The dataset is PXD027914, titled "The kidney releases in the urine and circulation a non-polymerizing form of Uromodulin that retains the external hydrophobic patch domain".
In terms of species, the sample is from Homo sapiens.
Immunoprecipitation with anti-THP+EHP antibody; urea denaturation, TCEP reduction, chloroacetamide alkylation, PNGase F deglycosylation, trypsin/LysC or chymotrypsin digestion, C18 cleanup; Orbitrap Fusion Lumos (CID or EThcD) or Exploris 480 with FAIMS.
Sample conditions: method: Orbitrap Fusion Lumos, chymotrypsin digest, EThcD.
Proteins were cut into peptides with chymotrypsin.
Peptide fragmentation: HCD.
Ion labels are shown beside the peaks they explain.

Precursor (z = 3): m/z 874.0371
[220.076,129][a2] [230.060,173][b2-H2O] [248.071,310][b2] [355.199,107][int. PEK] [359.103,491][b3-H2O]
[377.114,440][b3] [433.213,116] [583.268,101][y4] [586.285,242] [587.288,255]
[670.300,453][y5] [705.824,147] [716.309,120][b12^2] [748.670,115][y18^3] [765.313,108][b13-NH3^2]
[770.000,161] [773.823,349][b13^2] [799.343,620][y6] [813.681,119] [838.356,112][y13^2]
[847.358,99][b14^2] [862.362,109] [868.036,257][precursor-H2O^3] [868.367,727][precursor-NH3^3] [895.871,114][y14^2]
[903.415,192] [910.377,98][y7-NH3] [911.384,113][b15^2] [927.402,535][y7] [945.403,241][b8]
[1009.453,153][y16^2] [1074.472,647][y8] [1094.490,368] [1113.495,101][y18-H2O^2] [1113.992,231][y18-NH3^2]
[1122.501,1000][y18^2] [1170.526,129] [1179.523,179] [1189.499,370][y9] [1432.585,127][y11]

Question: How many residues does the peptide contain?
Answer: Number of residues: 21.

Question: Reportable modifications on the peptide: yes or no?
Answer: Affirmative: carbamidomethylation on C1.

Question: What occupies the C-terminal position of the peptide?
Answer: Tyrosine, i.e. Y.

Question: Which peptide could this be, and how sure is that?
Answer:
1) C[+57.0215]SEPEKVDKDNEDFQESNRMY (confidence 0.99)